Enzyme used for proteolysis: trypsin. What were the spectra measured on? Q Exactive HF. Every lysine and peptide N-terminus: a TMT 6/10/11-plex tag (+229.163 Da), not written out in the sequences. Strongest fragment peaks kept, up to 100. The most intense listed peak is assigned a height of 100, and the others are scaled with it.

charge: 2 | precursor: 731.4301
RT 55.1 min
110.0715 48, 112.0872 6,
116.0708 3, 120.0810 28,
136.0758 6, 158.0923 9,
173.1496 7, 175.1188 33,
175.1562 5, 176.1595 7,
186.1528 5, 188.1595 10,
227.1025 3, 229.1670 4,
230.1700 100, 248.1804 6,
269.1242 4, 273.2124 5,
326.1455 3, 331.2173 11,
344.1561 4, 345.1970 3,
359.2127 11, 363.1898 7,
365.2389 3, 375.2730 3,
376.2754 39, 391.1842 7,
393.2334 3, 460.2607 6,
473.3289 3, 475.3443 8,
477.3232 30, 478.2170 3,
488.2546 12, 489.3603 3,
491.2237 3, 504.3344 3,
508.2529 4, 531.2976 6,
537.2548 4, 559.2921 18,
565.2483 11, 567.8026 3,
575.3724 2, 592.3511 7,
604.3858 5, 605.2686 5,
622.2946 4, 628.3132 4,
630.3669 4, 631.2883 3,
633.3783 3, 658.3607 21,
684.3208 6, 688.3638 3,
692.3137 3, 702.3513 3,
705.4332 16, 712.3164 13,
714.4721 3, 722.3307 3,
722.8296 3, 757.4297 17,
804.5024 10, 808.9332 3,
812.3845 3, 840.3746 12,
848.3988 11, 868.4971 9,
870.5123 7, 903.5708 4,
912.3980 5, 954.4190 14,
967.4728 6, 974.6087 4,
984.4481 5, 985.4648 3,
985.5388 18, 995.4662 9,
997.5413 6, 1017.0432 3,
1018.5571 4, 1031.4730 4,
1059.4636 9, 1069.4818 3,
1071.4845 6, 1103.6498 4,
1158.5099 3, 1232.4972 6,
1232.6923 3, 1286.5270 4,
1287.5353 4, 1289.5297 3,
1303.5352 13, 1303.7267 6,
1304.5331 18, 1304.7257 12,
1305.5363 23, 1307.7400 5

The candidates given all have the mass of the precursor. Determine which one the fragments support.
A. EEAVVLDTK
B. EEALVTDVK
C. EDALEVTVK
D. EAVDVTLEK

A (EEAVVLDTK).

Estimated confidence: almost certain, 99%
Peak assignments: 376.2754 (y1); 477.3232 (y2); 592.3511 (y3); 705.4332 (y4); 804.5024 (y5); 903.5708 (y6); 974.6087 (y7); 1103.6498 (y8); 359.2127 (b1); 488.2546 (b2); 559.2921 (b3); 658.3607 (b4); 757.4297 (b5); 870.5123 (b6); 985.5388 (b7); 331.2173 (a1); 460.2607 (a2); 531.2976 (a3); 630.3669 (a4); 230.1700 (whole tag)
Likely also present: EM[Oxidation]GEYGFHEYTEVK (3+), giving 475.3443 (y2); 604.3858 (y3); 692.3137 (b4); 868.4971 (y5); 912.3980 (b6); 997.5413 (y6); 1059.4636 (b7)